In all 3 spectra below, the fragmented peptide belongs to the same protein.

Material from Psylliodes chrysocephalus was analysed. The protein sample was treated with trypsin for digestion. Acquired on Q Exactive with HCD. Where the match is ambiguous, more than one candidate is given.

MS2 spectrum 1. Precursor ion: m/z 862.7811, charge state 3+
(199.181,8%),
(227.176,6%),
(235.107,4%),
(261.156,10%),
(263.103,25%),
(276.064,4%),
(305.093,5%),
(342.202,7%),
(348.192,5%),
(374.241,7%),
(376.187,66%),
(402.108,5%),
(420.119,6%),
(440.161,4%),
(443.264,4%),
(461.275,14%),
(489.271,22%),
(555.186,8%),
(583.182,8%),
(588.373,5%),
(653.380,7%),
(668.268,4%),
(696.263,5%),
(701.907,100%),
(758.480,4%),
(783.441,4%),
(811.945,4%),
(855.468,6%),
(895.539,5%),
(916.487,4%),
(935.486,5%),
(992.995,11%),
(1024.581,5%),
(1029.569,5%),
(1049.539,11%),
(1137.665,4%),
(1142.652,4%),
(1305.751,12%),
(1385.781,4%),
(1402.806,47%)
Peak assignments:
- 199.18: internal-LI-CO
- 227.18: internal-LI
- 235.11: a2
- 261.16: y2
- 263.10: b2
- 276.06: internal-DC[+57.0215]
- 305.09: internal-C[+57.0215]SG
- 342.20: internal-DLI
- 348.19: a3
- 374.24: y3
- 376.19: b3
- 420.12: internal-DC[+57.0215]SG
- 461.28: a4
- 489.27: b4
- 588.37: y5
- 653.38: y12^2+
- 701.91: y13^2+
- 758.48: y7
- 783.44: y14^2+
- 811.95: y15^2+
- 855.47: y16^2+
- 895.54: y8
- 935.49: y17^2+
- 993.00: y18^2+
- 1024.58: y9
- 1049.54: y19^2+
- 1137.67: y10
- 1305.75: y12
- 1385.78: y13-NH3
- 1402.81: y13
Best hit: FDLIIDC[+57.0215]SGYPPAIEHAVTILNK (secure, 99%)

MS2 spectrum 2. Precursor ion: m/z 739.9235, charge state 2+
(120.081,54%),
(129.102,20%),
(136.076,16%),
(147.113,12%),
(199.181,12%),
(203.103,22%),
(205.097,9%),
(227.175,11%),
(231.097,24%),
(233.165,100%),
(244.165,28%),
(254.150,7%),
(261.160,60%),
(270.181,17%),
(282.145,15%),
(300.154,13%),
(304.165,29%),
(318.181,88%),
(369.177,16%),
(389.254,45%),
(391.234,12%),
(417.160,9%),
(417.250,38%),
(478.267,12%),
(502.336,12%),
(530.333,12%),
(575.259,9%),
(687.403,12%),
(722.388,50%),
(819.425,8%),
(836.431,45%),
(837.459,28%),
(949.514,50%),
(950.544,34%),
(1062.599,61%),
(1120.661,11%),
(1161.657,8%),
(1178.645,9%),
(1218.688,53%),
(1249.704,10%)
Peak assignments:
- 120.08: imm(F)
- 129.10: y1-H2O
- 147.11: y1
- 199.18: internal-LI-CO
- 205.10: internal-FG
- 227.18: internal-LI
- 233.17: a2
- 244.17: y2
- 261.16: b2
- 270.18: internal-GVL
- 304.17: internal-FGV
- 318.18: b3
- 389.25: a4
- 391.23: y3
- 417.25: b4
- 478.27: y4
- 502.34: a5
- 530.33: b5
- 722.39: y6
- 836.43: y7
- 949.51: y8
- 1062.60: y9
- 1161.66: y10
- 1218.69: y11
Best hit: IFGVLINPFSFPK (secure, 99%)

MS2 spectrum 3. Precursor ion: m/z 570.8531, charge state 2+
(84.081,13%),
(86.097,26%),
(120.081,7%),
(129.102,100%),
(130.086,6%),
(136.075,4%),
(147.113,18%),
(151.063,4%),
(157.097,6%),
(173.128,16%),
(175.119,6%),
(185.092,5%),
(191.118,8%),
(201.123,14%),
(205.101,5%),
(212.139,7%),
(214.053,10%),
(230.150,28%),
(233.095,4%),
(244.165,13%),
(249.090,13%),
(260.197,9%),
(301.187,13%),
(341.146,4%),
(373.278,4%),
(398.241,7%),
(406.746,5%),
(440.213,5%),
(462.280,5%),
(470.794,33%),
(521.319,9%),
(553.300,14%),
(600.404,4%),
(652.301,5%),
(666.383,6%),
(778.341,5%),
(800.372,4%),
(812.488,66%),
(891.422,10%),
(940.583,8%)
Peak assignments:
- 84.08: imm(K-NH3)
- 86.10: imm(L/I)
- 129.10: y1-H2O
- 130.09: y1-NH3
- 147.11: y1
- 173.13: a2
- 201.12: b2
- 212.14: internal-TK-H2O
- 230.15: internal-TK
- 260.20: y2
- 341.15: internal-PDQ
- 373.28: y3
- 406.75: y7^2+
- 440.21: internal-PDQV
- 462.28: y8-NH3^2+
- 470.79: y8^2+
- 521.32: y9^2+
- 553.30: internal-PDQVL
- 600.40: y5
- 666.38: internal-PDQVLI
- 812.49: y7
- 940.58: y8
Best hit: VTKPDQVLIK (secure, 99%)

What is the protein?
Enoyl reductase (ER) domain-containing protein (PSYICH_LOCUS8533, A0A9P0CY39).

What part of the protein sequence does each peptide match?
VTKPDQVLIK (23-32), FDLIIDCSGYPPAIEHAVTILNK (235-257), IFGVLINPFSFPK (287-299).

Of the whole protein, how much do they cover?
46 of the 346 residues, or 13%.